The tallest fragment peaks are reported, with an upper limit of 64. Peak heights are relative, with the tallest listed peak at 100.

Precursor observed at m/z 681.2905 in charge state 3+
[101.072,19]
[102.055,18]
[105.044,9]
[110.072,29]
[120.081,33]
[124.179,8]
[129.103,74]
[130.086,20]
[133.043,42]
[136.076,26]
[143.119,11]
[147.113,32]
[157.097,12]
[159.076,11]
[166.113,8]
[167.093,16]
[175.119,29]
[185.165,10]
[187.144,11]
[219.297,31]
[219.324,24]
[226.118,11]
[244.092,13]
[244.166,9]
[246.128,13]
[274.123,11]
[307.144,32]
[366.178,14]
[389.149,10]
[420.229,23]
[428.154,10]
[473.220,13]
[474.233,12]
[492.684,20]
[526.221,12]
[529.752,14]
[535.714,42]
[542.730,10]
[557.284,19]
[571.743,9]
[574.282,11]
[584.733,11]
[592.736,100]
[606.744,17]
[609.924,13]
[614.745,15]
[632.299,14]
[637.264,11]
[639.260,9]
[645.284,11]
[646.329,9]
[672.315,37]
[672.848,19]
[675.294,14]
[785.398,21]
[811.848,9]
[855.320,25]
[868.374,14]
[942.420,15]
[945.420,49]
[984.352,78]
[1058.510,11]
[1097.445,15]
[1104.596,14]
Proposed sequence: [Carbamidomethyl]-VDDHDSEEIC[Carbamidomethyl]LDHLC[Carbamidomethyl]K (0.35); else VDDH[Carbamidomethyl]DSEEIC[Carbamidomethyl]LDHLC[Carbamidomethyl]K (0.20); else VDDHDSE[Carbamidomethyl]EIC[Carbamidomethyl]LDHLC[Carbamidomethyl]K (0.10); else VD[Carbamidomethyl]DHDSEEIC[Carbamidomethyl]LDHLC[Carbamidomethyl]K (0.05)
The peaks do not settle the modification site.
Observed mass: 2040.850 Da
Peaks accounted for for the first candidate: 984.352 (b8) | 129.103 (a1) | 945.420 (y7) | 133.043 (imm. C(cam)) | 672.315 (y5) | 147.113 (y1) | 307.144 (y2) | 110.072 (imm. H) | 855.320 (b7) | 420.229 (y3) | 785.398 (y6) | 130.086 (y1-NH3) | 492.684 (b8++) | 557.284 (y4) | 102.055 (imm. E) | 1097.445 (b9) | 675.294 (precursor-H2O+++) | 868.374 (b14++) | 529.752 (y8++) | 366.178 (int(LDH)) | 246.128 (int(IC[Carbamidomethyl]-CO)) | 473.220 (y7++) | 157.097 (b1) | 274.123 (int(IC[Carbamidomethyl])) | 1058.510 (y8) | 428.154 (b7++) | 389.149 (int(C[Carbamidomethyl]LD))

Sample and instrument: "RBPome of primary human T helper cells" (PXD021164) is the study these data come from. The sample is from Homo sapiens. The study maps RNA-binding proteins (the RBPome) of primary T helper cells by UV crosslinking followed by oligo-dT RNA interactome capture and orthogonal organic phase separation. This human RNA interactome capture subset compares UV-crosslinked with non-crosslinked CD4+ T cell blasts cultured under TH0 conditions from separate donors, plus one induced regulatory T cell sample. Sample conditions: material: CD4+ T helper cells (TH0 culture); treatment: UV crosslinking; extract: oligo-dT RNA interactome capture eluate, RNase treated. Proteolysis: trypsin. Instrument used: Q Exactive HF. Fragmentation used: HCD.